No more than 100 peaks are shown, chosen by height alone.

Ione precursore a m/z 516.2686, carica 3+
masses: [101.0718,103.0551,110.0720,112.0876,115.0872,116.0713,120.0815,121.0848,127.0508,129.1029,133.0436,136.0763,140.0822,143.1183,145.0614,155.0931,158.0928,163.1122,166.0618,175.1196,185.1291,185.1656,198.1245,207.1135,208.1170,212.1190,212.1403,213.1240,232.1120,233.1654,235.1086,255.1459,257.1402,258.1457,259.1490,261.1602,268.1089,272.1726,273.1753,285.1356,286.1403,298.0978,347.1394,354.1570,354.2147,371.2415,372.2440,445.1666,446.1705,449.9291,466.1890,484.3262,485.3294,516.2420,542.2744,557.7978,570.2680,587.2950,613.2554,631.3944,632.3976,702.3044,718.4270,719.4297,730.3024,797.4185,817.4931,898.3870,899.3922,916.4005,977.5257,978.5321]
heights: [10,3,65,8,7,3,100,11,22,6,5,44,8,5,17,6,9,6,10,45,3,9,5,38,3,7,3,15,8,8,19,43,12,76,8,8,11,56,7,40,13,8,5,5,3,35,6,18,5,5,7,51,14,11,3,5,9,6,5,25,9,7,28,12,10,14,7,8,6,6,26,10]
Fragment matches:
m/z 175.1196: y1 +R
m/z 272.1726: y2 +P
m/z 371.2415: y3 +V
m/z 484.3262: y4 +I
m/z 631.3944: y5 +F
m/z 718.4270: y6 +S
m/z 817.4931: y7 +V
m/z 977.5257: y8 +C(cam)
m/z 557.7978: y9(2+) +H
m/z 570.2680: b4
m/z 730.3024: b5 +C(cam)
m/z 916.4005: b7 +VS
m/z 158.0928: y1-17
m/z 255.1459: y2-17
m/z 354.2147: y3-17
m/z 898.3870: b7-18
m/z 145.0614: a1
m/z 258.1457: a2
m/z 542.2744: a4
m/z 702.3044: a5
m/z 207.1135: int. SF-28
m/z 233.1654: int. LF-28
m/z 235.1086: int. SF
m/z 257.1402: int. FH-28
m/z 261.1602: int. LF
m/z 285.1356: int. FH
m/z 298.0978: int. HC(cam)
m/z 347.1394: int. C(cam)VS
m/z 445.1666: int. FHC(cam)
m/z 110.0720: imm. H
m/z 112.0876: imm. R-17
m/z 120.0815: imm. F
m/z 133.0436: imm. C(cam)
m/z 121.0848: imm. F iso1
m/z 208.1170: int. SF-28 iso1
m/z 259.1490: a2 iso1
m/z 273.1753: y2 iso1
m/z 286.1403: int. FH iso1
m/z 372.2440: y3 iso1
m/z 446.1705: int. FHC(cam) iso1
m/z 485.3294: y4 iso1
m/z 632.3976: y5 iso1
m/z 719.4297: y6 iso1
m/z 899.3922: b7-18 iso1
m/z 978.5321: y8 iso1
Putative peptide: (cam)-DLFHC(cam)VSFIVPR (50%) or D(cam)LFHC(cam)VSFIVPR (10%) or none of these (40%)
The doubt is over which residue is modified.

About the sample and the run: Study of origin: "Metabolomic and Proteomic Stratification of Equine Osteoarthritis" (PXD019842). The sample was obtained from Equus caballus. Sample conditions: material: synovial fluid; extract: native (no depletion). Digestion: trypsin. Spectra were acquired on Q Exactive.